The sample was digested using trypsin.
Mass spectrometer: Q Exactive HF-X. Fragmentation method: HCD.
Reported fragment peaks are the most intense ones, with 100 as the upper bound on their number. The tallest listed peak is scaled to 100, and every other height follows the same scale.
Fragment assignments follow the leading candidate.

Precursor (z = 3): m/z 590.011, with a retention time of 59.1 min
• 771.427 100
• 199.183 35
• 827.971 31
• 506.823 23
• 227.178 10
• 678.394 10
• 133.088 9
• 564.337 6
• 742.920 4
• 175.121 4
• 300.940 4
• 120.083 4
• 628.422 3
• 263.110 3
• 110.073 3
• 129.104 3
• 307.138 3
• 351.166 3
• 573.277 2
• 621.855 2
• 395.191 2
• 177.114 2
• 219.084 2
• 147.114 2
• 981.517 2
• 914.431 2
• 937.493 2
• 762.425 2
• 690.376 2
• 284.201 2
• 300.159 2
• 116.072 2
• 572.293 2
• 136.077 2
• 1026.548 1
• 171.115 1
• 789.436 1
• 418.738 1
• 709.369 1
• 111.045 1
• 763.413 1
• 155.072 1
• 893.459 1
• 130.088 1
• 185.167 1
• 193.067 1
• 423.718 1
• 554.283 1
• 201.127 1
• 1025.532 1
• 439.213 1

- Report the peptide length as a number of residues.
  15 amino acid residues.

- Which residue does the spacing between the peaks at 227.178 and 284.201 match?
  Observed 57.023, residue mass 57.021, matched to glycine (G).

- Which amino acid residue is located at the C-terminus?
  R, that is, arginine.

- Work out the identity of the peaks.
  y1 +R = 175.121, y5 = 628.422, y8++ +IRD = 506.823, y9++ +D = 564.337, y10++ +D = 621.855, y11++ +I = 678.394, y12++ +E = 742.920, y13++ +G = 771.427, y14++ +L = 827.971, b2 +IL = 227.178, b3 +G = 284.201, y13-H2O++ = 762.425, a2 = 199.183, int(LG) = 171.115, int(LGE) = 300.159

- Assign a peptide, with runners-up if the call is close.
  ILGEIDDIRDVLLQR
Reliability: 0.99
Could also be: n/a